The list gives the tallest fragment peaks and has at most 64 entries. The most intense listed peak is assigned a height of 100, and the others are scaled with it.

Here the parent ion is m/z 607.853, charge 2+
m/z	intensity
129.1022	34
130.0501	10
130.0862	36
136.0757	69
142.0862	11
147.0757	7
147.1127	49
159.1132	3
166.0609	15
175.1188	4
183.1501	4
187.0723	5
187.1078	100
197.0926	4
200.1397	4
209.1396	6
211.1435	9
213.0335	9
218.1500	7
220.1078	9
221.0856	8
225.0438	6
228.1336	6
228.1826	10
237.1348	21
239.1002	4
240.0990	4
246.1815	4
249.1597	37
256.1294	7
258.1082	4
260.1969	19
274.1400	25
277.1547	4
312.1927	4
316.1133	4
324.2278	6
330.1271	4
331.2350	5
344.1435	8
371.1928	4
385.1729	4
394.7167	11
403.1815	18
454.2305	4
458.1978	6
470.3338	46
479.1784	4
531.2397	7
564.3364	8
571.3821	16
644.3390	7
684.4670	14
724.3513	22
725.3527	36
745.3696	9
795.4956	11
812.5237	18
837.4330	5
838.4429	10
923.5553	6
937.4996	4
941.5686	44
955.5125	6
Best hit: SK[+58.0055]EQLTPLIK (confidence 75%)
Precursor neutral mass: 1213.691 Da
Assigned peaks: 147.1127 y1 | 260.1969 y2 | 470.3338 y4 | 571.3821 y5 | 684.4670 y6 | 812.5237 y7 | 941.5686 y8 | 564.3364 y9(2+) | 274.1400 b2 | 403.1815 b3 | 531.2397 b4 | 745.3696 b6 | 955.5125 b8 | 129.1022 y1-H2O | 130.0862 y1-NH3 | 795.4956 y7-NH3 | 923.5553 y8-H2O | 256.1294 b2-H2O | 385.1729 b3-H2O | 937.4996 b8-H2O | 312.1927 LTP internal | 324.2278 PLI internal | 371.1928 EQL internal

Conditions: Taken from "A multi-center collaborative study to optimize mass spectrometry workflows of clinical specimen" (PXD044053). Taxonomy: Homo sapiens. Proteins were digested with trypsin. Fragmentation: HCD.